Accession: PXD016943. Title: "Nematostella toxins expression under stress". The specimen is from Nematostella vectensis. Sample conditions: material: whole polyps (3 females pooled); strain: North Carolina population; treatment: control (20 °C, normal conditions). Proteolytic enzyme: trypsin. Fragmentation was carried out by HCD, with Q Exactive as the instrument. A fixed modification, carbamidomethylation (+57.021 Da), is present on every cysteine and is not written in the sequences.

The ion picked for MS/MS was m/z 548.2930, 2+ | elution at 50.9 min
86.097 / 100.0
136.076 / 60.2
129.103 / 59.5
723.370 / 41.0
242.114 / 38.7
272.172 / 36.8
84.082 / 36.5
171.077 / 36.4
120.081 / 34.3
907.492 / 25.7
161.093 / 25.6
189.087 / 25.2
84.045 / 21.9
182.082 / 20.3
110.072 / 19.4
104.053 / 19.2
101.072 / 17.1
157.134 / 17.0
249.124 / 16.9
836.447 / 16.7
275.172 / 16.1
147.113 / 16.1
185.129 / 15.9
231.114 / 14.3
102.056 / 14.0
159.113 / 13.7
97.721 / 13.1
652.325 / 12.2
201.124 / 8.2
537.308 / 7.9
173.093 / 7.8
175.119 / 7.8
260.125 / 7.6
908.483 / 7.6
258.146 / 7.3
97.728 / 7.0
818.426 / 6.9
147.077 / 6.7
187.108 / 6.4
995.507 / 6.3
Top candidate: TSALADYVQK, 99%
PTMs: none; Share of listed intensity explained: 69%; Cleavages seen: 7 of 9; Protein match: EGF-like domain-containing protein (NEMVEDRAFT_v1g213913, A7SKZ9); Taxon: Nematostella vectensis; Precursor neutral mass: 1094.571 Da; Residues whose order the peaks leave open: T1-S2, Y7-V8
Interpreted peaks: 84.045 = imm Q-NH3; 84.082 = imm K-NH3; 86.097 = imm L/I; 101.072 = imm Q; 129.103 = y1-H2O; 136.076 = imm Y; 147.113 = y1; 157.134 = internal-AL-CO; 161.093 = a2; 171.077 = b2-H2O; 185.129 = internal-AL; 189.087 = b2; 242.114 = b3-H2O; 258.146 = y2-NH3; 260.125 = b3; 275.172 = y2; 537.308 = y4; 652.325 = y5; 723.370 = y6; 836.447 = y7; 907.492 = y8